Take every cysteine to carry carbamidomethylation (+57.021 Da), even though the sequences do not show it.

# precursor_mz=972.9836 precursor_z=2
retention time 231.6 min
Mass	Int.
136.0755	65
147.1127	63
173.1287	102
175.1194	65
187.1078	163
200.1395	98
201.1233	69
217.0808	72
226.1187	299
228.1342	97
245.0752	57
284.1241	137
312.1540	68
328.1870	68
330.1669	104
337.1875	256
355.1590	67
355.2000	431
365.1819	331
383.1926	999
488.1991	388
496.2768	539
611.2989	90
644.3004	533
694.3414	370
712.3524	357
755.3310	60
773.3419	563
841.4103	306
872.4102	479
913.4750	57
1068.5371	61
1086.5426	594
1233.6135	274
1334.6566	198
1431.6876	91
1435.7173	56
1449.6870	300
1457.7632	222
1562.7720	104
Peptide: (-17.03)-QATVLDTFLTVERPQED
Certainty: firm
Mods: cyclisation to pyroglutamate on the N-terminus
Theoretical neutral mass: 1943.9476 Da
Precursor mass error: +2.6 ppm
Cleavages seen: 10 of 16
Taxon: Homo sapiens
Measured neutral mass: 1943.953 Da
Residues whose order the peaks leave open: Q1-T3, L9-T10, P14-D17
Peaks accounted for: 488.1991 is y4; 644.3004 is y5; 773.3419 is y6; 872.4102 is y7; 1086.5426 is y9; 1233.6135 is y10; 1334.6566 is y11; 1449.6870 is y12; 1562.7720 is y13; 284.1241 is b3; 383.1926 is b4; 496.2768 is b5; 611.2989 is b6; 712.3524 is b7; 1457.7632 is b13; 245.0752 is y2-H2O; 755.3310 is y6-H2O; 1068.5371 is y9-H2O; 1431.6876 is y12-H2O; 365.1819 is b4-H2O; 694.3414 is b7-H2O; 841.4103 is b8-H2O; 355.2000 is a4; 173.1287 is int TV-CO; 201.1233 is int TV; 217.0808 is int DT; 226.1187 is int PQ; 312.1540 is int LDT-H2O; 328.1870 is int VLD; 330.1669 is int LDT; 355.1590 is int PQE

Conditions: The material is from Homo sapiens. Sample conditions: material: cell line; strain: JHOS4. The peptide ions were fragmented by HCD.